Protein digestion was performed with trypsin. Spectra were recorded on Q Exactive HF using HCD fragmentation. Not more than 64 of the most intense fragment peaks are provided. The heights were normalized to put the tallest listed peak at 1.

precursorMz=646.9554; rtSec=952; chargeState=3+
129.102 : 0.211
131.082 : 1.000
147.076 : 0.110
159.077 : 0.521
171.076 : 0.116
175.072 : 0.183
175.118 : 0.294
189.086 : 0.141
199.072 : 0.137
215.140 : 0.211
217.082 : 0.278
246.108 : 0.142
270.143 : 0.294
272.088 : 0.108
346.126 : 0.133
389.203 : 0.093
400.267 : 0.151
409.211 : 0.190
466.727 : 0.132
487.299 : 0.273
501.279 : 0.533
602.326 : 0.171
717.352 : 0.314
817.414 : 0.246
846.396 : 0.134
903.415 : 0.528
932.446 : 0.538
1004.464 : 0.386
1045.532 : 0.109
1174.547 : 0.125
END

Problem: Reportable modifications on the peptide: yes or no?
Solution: Yes, the peptide bears deamidation on N11.

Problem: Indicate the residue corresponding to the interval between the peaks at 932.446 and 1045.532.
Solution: Spacing 113.086 -> leucine or isoleucine (L/I), residue mass 113.084.

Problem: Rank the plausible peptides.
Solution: SASSDTSEELN(+0.98)SQDSPKR [almost certain]

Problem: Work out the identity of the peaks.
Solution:
131.082  a2+
147.076  SS-CO internal
159.077  b2+
171.076  TS-H2O internal
175.072  SS internal
175.118  y1+
189.086  TS internal
199.072  DT-H2O internal
217.082  DT internal
246.108  b3+
346.126  SEE internal
400.267  y3+
409.211  y7++
466.727  y8++
487.299  y4+
602.326  y5+
817.414  y7+
932.446  y8+
1045.532  y9+

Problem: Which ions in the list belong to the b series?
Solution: b2 and b3.

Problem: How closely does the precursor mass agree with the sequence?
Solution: The error is -0.3 ppm relative to the theoretical m/z of 646.9556.